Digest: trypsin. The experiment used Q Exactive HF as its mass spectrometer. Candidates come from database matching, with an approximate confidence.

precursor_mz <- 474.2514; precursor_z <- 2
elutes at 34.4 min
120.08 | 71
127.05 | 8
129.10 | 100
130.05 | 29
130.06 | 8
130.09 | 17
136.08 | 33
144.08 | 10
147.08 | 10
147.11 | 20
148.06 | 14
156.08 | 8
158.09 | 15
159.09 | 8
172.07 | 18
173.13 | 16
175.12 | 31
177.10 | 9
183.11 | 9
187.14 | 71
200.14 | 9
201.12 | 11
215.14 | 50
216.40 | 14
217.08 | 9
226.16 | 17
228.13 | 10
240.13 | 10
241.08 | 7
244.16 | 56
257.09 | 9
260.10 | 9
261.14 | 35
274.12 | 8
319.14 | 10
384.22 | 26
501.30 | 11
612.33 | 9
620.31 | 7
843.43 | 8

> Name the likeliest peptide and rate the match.
NGFQVGTPK
Estimated confidence: 99%
Lower-ranked matches: none

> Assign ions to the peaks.
120.08 -> Imm-F; 129.10 -> y1-H2O; 130.09 -> y1-NH3; 144.08 -> a2; 147.11 -> y1; 172.07 -> b2; 226.16 -> y2-H2O; 244.16 -> y2; 319.14 -> b3; 384.22 -> y4-H2O; 501.30 -> y5; 612.33 -> y6-NH3

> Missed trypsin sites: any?
No missed sites.

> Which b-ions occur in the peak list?
b2 and b3.